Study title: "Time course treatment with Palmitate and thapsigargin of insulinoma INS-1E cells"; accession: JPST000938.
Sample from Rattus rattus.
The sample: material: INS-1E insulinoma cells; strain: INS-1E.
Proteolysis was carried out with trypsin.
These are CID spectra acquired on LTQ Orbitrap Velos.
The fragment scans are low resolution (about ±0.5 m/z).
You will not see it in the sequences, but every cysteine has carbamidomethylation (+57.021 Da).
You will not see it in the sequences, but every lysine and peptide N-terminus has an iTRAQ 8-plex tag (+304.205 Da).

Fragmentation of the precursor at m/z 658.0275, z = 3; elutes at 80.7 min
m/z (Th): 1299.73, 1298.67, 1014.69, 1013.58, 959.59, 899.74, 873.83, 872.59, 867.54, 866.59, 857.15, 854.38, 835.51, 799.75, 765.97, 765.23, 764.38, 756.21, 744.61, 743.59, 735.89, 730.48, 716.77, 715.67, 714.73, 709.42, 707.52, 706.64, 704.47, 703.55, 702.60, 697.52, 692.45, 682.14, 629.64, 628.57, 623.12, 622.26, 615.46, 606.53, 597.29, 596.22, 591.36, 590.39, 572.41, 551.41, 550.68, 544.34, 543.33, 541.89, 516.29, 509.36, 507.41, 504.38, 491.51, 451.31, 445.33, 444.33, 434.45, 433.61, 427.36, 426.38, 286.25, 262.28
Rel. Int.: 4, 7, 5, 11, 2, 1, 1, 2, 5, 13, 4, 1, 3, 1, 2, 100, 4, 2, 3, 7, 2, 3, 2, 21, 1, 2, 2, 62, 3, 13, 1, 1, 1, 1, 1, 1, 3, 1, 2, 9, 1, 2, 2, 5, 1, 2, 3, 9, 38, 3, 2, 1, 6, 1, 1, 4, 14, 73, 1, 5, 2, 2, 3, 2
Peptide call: DAVLYFSESLVPTAR [secure, 99%]
Modified residues: only the fixed ones
Elemental formula: C83[13C]7H142N21[15N]O27
Calculated mass: 1971.0620 Da
Precursor error: -0.7 ppm
Matched intensity: 84%
Precursor neutral mass: 1971.061 Da
Stretches of unproven order: D1-V3, S9-L10, P12-R15
Annotated peaks:
444.33 → y4+
543.33 → y5+
743.59 → y7+
872.59 → y8+
959.59 → y9+
590.39 → b3+
703.55 → b4+
866.59 → b5+
1013.58 → b6+
715.67 → b10++
765.23 → b11++
426.38 → y4-H2O+
427.36 → y4-NH3+
541.89 → b7-H2O++
606.53 → b8-H2O++
1298.67 → b9-H2O+
706.64 → b10-H2O++
445.33 → y4+ 13C
544.34 → y5+ 13C
591.36 → b3+ 13C
704.47 → b4+ 13C
744.61 → y7+ 13C
867.54 → b5+ 13C
1014.69 → b6+ 13C
1299.73 → b9-H2O+ 13C